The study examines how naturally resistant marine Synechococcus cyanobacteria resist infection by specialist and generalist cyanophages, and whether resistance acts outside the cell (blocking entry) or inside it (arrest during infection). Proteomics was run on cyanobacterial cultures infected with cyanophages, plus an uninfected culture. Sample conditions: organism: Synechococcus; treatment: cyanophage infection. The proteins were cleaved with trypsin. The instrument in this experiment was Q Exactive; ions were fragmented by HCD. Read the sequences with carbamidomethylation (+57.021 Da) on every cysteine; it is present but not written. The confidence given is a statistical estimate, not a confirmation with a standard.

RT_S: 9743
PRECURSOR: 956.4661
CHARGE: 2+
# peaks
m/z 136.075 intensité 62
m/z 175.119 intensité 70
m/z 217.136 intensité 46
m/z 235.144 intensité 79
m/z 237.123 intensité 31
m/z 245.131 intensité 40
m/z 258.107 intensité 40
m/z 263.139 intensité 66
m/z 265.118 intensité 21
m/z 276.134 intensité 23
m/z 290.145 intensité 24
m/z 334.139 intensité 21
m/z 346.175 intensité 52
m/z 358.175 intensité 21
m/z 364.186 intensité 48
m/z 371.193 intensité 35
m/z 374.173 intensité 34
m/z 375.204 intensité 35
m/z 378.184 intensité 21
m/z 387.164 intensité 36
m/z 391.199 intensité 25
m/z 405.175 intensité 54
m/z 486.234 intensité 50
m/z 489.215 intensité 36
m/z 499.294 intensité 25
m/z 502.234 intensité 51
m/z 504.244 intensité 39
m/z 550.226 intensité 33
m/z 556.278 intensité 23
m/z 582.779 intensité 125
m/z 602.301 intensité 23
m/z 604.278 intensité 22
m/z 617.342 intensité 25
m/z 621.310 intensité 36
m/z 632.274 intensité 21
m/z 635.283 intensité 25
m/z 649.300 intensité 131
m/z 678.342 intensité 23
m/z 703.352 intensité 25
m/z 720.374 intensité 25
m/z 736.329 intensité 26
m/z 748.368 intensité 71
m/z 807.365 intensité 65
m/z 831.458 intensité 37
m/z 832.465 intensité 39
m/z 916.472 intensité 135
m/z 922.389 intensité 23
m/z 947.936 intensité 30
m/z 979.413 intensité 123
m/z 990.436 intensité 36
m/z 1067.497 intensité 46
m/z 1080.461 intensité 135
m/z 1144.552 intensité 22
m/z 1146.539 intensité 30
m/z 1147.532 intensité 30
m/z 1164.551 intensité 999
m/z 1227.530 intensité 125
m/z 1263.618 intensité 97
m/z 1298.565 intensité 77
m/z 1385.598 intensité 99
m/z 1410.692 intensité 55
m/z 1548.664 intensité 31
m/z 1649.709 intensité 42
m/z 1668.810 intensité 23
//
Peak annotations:
175.119 y1 +R
290.145 y2 +D
678.342 y6
1067.497 y9 +PYE
1164.551 y10 +P
582.779 y10++
1263.618 y11 +V
1410.692 y12 +F
245.131 b2 +ML
374.173 b3 +E
502.234 b4 +Q
649.300 b5 +F
748.368 b6 +V
1146.539 y10-H2O
1147.532 y10-NH3
632.274 b5-NH3
217.136 a2
346.175 a3
621.310 a5
720.374 a6
258.107 int. EQ
276.134 int. QF
358.175 int. PPY
371.193 int. LEQ
375.204 int. QFV
387.164 int. EQF-H2O
405.175 int. EQF
504.244 int. EQFV
136.075 imm(Y)
Leading candidate: MLEQFVPPYESTVTDR
Certainty: 0.90
Molecular formula: C85H130N20O28S
Measured neutral mass: 1910.918 Da
Order not shown by the fragments: M1-L2, P8-E10, S11-T14
Apparently also in the isolation window: YVTYSAFTGDASVMEDR, 2+, precursor 956.43. Ions: b2 263.139, b3 364.186, y4 550.226, y6 736.329, y7 807.365, y8 922.389, y9 979.413, y10 1080.461, y11 1227.530, y12 1298.565, y13 1385.598, y14 1548.664, y15 1649.709